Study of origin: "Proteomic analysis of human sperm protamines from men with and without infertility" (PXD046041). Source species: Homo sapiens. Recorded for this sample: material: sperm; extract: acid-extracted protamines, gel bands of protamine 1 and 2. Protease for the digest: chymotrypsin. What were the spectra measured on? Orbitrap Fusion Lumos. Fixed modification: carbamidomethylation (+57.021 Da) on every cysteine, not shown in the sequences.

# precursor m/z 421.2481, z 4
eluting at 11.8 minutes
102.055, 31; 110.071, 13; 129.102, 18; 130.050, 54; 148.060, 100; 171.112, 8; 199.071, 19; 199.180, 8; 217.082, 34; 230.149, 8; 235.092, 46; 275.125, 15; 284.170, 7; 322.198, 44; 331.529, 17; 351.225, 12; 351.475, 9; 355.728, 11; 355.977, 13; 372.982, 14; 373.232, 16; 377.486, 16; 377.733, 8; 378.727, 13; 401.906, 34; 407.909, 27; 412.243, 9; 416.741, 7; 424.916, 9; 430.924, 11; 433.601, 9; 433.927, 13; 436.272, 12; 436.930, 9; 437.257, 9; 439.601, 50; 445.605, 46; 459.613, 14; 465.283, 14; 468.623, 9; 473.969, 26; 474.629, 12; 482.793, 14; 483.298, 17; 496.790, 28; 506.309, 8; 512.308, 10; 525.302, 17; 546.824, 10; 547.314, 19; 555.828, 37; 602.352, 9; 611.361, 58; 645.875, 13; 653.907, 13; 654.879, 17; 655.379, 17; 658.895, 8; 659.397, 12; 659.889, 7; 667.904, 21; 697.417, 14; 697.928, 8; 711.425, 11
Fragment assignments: Imm-E 102.055; Imm-H 110.071; y1-H2O 130.050; y1 148.060; y2-H2O 217.082; int. TK 230.149; y2 235.092; b8+++ 331.529; b6++ 378.727; b10+++ 407.909; precursor-H2O++++ 416.741; b11+++ 445.605; b12+++ 483.298; b8++ 496.790; b13+++ 512.308; b9++ 547.314; b10-H2O++ 602.352; b10++ 611.361; b11-H2O++ 658.895; b11-H2O++ isotope 659.397; b11++ 667.904
Suggested sequence: RVKSREVHTKIISE
How sure: 99%
Modified residues: none
Chemical formula: C72H128N24O22
Calculated mass: 1680.9635 Da
Bonds covered: 7 of 13
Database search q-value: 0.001
Neutral mass: 1680.963 Da
Specificity: one end was not made by the enzyme
Stretches of unproven order: R1-E6, V7-H8